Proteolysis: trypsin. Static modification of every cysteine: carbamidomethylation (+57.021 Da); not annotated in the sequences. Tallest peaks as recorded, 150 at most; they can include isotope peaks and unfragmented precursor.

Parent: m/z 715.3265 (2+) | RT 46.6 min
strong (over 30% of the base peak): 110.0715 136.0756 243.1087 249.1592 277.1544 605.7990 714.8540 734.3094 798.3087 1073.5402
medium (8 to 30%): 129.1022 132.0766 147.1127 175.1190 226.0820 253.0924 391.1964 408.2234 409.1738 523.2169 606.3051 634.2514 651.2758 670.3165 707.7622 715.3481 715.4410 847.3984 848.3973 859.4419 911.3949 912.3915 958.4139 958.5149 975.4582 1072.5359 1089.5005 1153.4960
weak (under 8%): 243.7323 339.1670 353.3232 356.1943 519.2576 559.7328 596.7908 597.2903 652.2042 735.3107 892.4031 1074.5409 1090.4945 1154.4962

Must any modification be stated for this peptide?
Yes (oxidation on M6 and oxidation on M9).

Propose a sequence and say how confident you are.
LYNQLM[Oxidation]QNM[Oxidation]DK (secure)

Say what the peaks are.
mz,ion
129.1022,y1-18
136.0756,Imm-Y
147.1127,y1
243.1087,internal-NQ
249.1592,a2
277.1544,b2
356.1943,internal-NQL
391.1964,b3
409.1738,y3
519.2576,b4
523.2169,y4
634.2514,y5-17
651.2758,y5
734.3094,y6-64
735.3107,y6-64 iso1
798.3087,y6
847.3984,y7-64
848.3973,y7-64 iso1
911.3949,y7
912.3915,y7 iso1
975.4582,y8-64
1089.5005,y9-64
1090.4945,y9-64 iso1
1153.4960,y9
1154.4962,y9 iso1

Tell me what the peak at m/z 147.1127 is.
The signal at m/z 147.1127 corresponds to y1, namely the last residue (K), charge 1+.

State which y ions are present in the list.
y1, y3, y4, y5, y6, y7 and y9.

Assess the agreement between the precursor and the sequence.
The error is +0.5 ppm relative to the theoretical m/z of 715.3261.